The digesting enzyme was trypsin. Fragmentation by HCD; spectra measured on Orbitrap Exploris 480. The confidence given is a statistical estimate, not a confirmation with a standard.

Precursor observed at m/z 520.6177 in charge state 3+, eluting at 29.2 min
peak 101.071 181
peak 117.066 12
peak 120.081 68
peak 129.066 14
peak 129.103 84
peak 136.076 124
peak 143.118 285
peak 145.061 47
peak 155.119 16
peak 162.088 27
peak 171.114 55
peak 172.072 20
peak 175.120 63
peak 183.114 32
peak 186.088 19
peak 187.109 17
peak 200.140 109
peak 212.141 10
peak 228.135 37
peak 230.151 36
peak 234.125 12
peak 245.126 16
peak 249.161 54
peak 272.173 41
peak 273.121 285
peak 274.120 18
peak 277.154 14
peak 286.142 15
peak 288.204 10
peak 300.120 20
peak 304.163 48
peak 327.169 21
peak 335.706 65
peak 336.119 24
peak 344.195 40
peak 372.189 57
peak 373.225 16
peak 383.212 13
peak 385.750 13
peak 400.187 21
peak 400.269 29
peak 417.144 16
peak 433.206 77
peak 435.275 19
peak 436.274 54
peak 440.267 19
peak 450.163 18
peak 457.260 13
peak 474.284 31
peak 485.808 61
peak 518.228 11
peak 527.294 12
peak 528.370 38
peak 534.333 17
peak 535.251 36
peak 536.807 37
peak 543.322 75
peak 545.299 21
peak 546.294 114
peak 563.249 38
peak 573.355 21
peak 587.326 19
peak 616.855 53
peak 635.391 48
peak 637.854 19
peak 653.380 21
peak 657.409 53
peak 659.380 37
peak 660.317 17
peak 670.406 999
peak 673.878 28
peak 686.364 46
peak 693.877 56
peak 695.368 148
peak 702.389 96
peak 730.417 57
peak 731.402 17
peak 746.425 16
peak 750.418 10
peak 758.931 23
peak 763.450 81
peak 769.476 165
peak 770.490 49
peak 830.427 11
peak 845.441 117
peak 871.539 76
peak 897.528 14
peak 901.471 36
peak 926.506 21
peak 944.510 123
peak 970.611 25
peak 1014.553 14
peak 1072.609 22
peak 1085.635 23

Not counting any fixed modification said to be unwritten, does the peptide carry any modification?
No modification to report.

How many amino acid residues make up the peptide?
Peptide length = 14 residues.

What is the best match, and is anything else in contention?
GIDTTKVDALLEER [almost certain]

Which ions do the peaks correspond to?
143.118 = a2, 171.114 = b2, 175.120 = y1, 286.142 = b3, 304.163 = y2, 433.206 = y3, 536.807 = y9^2, 546.294 = y4, 587.326 = y10^2, 637.854 = y11^2, 659.380 = y5, 686.364 = y12-H2O^2, 695.368 = y12^2, 730.417 = y6, 830.427 = b8, 845.441 = y7, 901.471 = b9, 926.506 = y8-H2O, 944.510 = y8, 1014.553 = b10, 1072.609 = y9
Probable second peptide in the scan: NIDGYIGNFDVTLEKKPR, 4+, precursor 520.53. Ions: 228.135 = b2, 272.173 = y2, 400.187 = b4, 400.269 = y3, 563.249 = b5, 657.409 = y5, 770.490 = y6, 871.539 = y7, 970.611 = y8, 1085.635 = y9